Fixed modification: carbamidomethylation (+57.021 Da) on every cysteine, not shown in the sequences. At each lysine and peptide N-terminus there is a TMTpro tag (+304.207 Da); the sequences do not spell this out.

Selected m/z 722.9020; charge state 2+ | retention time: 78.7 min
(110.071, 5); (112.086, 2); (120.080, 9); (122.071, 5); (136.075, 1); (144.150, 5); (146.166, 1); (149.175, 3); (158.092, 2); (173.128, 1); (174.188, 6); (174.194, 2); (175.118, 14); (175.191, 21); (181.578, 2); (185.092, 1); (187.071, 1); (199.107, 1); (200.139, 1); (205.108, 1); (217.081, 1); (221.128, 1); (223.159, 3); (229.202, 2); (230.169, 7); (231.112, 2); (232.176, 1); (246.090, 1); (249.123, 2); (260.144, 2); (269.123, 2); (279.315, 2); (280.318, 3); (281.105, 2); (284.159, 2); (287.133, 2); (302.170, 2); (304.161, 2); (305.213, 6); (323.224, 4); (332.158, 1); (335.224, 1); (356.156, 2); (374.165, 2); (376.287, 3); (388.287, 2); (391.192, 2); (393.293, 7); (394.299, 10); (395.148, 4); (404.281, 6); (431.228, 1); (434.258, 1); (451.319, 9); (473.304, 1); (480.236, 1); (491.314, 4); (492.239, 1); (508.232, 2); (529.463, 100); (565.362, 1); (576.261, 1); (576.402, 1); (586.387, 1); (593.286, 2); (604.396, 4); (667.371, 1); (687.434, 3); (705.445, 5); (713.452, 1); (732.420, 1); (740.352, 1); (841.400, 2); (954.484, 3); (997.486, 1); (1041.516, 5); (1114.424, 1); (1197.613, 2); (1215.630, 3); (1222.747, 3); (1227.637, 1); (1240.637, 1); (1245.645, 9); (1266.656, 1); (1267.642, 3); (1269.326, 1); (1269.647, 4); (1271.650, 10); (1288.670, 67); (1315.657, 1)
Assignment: VSLTFTTSER
ID confidence: firm, 99%
Formula: C57[13C]7H106N14[15N]2O21; Theoretical neutral mass: 1443.7894 Da; Mass error: +0.0 ppm; Intensity explained: 19%; Cleavages seen: 9 of 9; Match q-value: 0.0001; Protein: Obscurin-like protein 1 (Obsl1, D3YYU8); Precursor neutral mass: 1443.789 Da
Peak assignments: y1 175.118 | y2 304.161 | y3 391.192 | y4 492.239 | y5 593.286 | y6 740.352 | y7 841.400 | y8 954.484 | y9 1041.516 | b1 404.281 | b2 491.314 | b3 604.396 | b4 705.445 | y1-NH3 158.092 | y2-NH3 287.133 | y3-NH3 374.165 | y5-NH3 576.261 | b2-H2O 473.304 | b3-H2O 586.387 | b4-H2O 687.434 | a1 376.287 | a3 576.402 | imm(R-NH3) 112.086 | imm(F) 120.080 | whole tag 305.213

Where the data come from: Derived from Mus musculus. Sample conditions: material: chondrocytes; extract: total protein (unenriched); fraction: 10. The proteins had been digested by trypsin. The spectra were recorded on Orbitrap Fusion Lumos.